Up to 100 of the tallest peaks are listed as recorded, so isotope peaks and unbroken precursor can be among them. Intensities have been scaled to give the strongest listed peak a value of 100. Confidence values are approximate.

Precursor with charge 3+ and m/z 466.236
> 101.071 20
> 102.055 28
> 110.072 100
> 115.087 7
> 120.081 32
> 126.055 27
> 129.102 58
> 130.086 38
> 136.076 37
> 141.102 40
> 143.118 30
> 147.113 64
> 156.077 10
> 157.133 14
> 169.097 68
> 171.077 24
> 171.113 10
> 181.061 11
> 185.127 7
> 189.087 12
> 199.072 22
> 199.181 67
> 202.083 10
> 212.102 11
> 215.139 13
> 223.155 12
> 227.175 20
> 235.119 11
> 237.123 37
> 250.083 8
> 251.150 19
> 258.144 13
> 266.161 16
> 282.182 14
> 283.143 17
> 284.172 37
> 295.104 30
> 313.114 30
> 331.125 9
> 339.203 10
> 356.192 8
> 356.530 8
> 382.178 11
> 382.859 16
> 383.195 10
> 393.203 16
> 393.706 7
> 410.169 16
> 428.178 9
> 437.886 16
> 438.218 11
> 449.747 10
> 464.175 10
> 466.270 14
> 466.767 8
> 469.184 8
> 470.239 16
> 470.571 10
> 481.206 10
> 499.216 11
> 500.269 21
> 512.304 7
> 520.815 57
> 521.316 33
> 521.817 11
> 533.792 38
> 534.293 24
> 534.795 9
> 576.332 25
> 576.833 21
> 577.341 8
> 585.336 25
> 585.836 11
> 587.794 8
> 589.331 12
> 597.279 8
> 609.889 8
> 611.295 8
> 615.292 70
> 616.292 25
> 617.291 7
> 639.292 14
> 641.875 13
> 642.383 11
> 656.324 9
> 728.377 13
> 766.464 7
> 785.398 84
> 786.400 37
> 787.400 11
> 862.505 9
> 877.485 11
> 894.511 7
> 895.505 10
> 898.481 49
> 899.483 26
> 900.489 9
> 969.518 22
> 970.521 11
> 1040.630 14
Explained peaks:
147.113,y1 +K
284.172,y2 +H
500.269,y4 +CL
615.292,y5 +D
728.377,y6 +I
785.398,y7 +G
393.203,y7^2
898.481,y8 +L
449.747,y8^2
969.518,y9 +A
533.792,y10^2 +P
331.125,b3 +ESN
428.178,b4 +P
499.216,b5 +A
129.102,y1-H2O
130.086,y1-NH3
266.161,y2-H2O
597.279,y5-H2O
199.072,b2-H2O
313.114,b3-H2O
410.169,b4-H2O
481.206,b5-H2O
102.055,a1
189.087,a2
282.182,internal-PAL
283.143,internal-NPA
339.203,internal-PALG
469.184,internal-DCLH
110.072,Imm-H
393.706,y7^2 iso1
534.293,y10^2 iso1
534.795,y10^2 iso2
616.292,y5 iso1
617.291,y5 iso2
786.400,y7 iso1
787.400,y7 iso2
899.483,y8 iso1
900.489,y8 iso2
970.521,y9 iso1
Match: ESNPALGIDCLHK
Estimated probability: 0.99
Next best: none in contention
Modifications: none | Calculated mass: 1395.6816 Da | Explained intensity: 49% | Backbone bonds with an ion: 9 of 12 | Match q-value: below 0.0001 | Source protein: T-complex protein 1 subunit epsilon (Cct5, P80316) | Protein positions: 484-496 | Neutral mass: 1395.686 Da | Stretches of unproven order: E1-N3, C10-L11

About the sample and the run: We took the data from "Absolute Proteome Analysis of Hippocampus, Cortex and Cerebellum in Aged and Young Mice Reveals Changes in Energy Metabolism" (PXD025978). Sample organism: Mus musculus. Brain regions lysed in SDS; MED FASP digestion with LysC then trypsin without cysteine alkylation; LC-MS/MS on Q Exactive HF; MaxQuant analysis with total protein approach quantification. The sample: strain: C57BL/10J; extract: SDS lysate, MED FASP LysC and trypsin digest. Protease for the digest: trypsin. Tandem mass spectra were obtained on Q Exactive HF by means of HCD fragmentation.